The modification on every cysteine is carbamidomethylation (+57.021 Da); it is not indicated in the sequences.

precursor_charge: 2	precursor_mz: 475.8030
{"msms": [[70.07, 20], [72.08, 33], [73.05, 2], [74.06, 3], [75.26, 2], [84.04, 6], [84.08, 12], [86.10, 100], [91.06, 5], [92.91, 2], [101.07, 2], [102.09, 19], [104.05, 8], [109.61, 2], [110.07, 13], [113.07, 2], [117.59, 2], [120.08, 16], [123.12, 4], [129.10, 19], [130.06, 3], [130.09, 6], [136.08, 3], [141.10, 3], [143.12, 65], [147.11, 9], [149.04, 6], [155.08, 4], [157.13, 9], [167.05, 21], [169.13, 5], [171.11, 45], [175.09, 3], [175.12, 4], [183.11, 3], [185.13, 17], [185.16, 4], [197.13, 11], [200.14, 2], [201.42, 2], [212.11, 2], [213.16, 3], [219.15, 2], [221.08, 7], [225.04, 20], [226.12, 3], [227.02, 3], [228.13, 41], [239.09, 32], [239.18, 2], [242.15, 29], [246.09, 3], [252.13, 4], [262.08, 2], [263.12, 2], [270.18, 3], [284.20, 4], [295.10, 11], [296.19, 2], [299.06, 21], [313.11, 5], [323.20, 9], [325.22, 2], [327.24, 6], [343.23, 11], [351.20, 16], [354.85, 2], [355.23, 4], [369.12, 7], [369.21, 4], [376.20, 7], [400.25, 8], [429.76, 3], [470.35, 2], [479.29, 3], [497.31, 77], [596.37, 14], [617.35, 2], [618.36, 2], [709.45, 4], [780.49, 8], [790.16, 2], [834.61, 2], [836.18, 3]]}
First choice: GLALVPGPVK
Estimated confidence: 0.99
Theoretical neutral mass: 949.5961 Da
Bonds covered: 7 of 9
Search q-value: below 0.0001
Organism: Nitrospira moscoviensis
Order not shown by the fragments: G1-L2, P8-V9
Assignments:
* 70.07 = imm(P)
* 72.08 = imm(V)
* 84.08 = imm(K-NH3)
* 86.10 = imm(L/I)
* 129.10 = y1-H2O+
* 130.09 = y1-NH3+
* 143.12 = a2+
* 147.11 = y1+
* 155.08 = int. PG
* 157.13 = int. LA-CO
* 169.13 = int. VP-CO
* 171.11 = b2+
* 185.13 = int. LA
* 185.16 = int. LV-CO
* 197.13 = int. VP
* 213.16 = int. LV
* 242.15 = b3+
* 252.13 = int. PGP
* 284.20 = int. ALV
* 325.22 = y3-H2O+
* 327.24 = a4+
* 343.23 = y3+
* 351.20 = int. VPGP
* 355.23 = b4+
* 400.25 = y4+
* 497.31 = y5+
* 596.37 = y6+
* 709.45 = y7+
* 780.49 = y8+

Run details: In terms of species, the sample is from Nitrospira moscoviensis. Conditions of this sample: run type: fraction series; strain: M-1; genome: NZ_CP011801.1; material: cells; medium: NOB mineral salts medium with nitrite; setting: membrane bioreactor, steady state; extract: soluble protein fraction, high pH reversed-phase fractionated; fraction: high pH fraction 6. The peptides come from proteins digested with trypsin. The instrument in this experiment was Q Exactive.